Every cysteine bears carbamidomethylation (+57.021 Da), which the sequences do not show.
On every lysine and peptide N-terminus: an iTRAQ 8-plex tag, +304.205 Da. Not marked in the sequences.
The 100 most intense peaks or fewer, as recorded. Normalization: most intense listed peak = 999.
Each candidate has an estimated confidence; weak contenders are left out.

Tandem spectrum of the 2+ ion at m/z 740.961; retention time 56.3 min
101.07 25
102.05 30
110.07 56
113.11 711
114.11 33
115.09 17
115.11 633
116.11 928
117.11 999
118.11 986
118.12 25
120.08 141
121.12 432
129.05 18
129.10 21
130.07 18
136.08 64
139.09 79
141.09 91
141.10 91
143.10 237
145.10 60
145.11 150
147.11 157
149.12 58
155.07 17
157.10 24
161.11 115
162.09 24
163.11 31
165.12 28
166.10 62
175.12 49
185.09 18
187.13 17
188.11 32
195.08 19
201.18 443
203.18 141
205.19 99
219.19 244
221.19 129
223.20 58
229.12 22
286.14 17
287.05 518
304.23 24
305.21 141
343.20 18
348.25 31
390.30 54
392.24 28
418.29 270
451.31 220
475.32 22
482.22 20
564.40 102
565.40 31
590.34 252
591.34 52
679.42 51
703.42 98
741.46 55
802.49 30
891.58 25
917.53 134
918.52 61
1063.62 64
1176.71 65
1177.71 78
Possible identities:
1. IGDIVDIK, good, 90%
2. LGDLVDLK, speculative, 5%
The sequence fits with Ile and with Leu.
Molecular formula: C53[13C]14H117N15[15N]2O19
Monoisotopic mass: 1479.9122 Da
Intensity explained: 62%
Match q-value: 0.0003
Observed mass: 1479.907 Da
Stretches of unproven order: none
Peak assignments, taking the likeliest candidate:
113.11 → reporter ion
114.11 → reporter ion
115.11 → reporter ion
116.11 → reporter ion
117.11 → reporter ion
118.11 → reporter ion
118.12 → reporter ion
121.12 → reporter ion
286.14 → int. GDI
305.21 → intact tag
390.30 → a1+
418.29 → b1+
451.31 → y1+
475.32 → b2+
564.40 → y2+
590.34 → b3+
591.34 → b3+ M+1
679.42 → y3+
703.42 → b4+
802.49 → b5+
891.58 → y5+
917.53 → b6+
1063.62 → y7+

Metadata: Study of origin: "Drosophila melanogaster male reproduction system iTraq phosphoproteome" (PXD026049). The biological material was derived from Drosophila melanogaster. Sample conditions: material: male reproductive system (testis, accessory gland, ejaculatory duct, ejaculatory bulb); extract: TiO2 phosphopeptide enrichment; mixed conditions: Wolbachia wMel-infected and uninfected males, 3 replicates each. Digested with trypsin. Setup: Q Exactive HF, HCD.